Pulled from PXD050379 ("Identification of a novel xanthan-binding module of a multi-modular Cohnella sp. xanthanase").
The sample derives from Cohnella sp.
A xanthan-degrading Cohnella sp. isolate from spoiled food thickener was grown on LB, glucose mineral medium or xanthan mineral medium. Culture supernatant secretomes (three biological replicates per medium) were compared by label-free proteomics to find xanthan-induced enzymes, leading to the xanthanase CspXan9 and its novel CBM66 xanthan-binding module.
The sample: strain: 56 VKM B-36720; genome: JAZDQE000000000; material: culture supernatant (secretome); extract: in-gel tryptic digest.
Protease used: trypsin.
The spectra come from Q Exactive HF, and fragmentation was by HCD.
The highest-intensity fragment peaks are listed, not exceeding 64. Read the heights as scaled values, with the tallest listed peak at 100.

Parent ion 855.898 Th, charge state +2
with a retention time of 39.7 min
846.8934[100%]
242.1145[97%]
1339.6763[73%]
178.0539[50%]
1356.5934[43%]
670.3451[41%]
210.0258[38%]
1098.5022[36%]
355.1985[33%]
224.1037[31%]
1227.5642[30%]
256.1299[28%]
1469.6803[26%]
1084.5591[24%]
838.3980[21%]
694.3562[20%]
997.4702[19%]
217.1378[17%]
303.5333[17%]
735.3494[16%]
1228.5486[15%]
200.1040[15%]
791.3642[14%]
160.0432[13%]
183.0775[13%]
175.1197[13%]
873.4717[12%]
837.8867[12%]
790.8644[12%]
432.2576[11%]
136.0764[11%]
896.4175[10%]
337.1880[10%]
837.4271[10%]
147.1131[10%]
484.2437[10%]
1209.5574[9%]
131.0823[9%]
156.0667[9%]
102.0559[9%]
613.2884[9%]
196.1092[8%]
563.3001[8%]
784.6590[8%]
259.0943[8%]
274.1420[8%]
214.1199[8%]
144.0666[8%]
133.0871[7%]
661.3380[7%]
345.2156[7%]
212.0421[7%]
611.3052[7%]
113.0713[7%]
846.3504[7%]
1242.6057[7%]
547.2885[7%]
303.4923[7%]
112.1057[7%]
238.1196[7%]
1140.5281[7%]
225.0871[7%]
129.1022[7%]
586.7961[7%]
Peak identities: 147.1131 y1 +K, 432.2576 y3 +RE, 547.2885 y4 +D, 694.3562 y5 +F, 896.4175 y7 +SD, 997.4702 y8 +T, 1098.5022 y9 +T, 1227.5642 y10 +E, 1356.5934 y11 +E, 1469.6803 y12 +I, 735.3494 y12++, 242.1145 b2 +[Acetyl]-AQ, 355.1985 b3 +I, 484.2437 b4 +E, 613.2884 b5 +E, 129.1022 y1-H2O, 791.3642 y6-H2O, 1209.5574 y10-H2O, 790.8644 y13-NH3++, 224.1037 b2-H2O, 225.0871 b2-NH3, 337.1880 b3-H2O, 214.1199 a2, 846.8934 p-H2O++, 259.0943 EE internal, 102.0559 imm. E
Peptide call: [Acetyl]-AQIEETTSDFDREK
Reliability: 0.55
Close rivals: another sequence or form, 0.45
Measured neutral mass: 1709.781 Da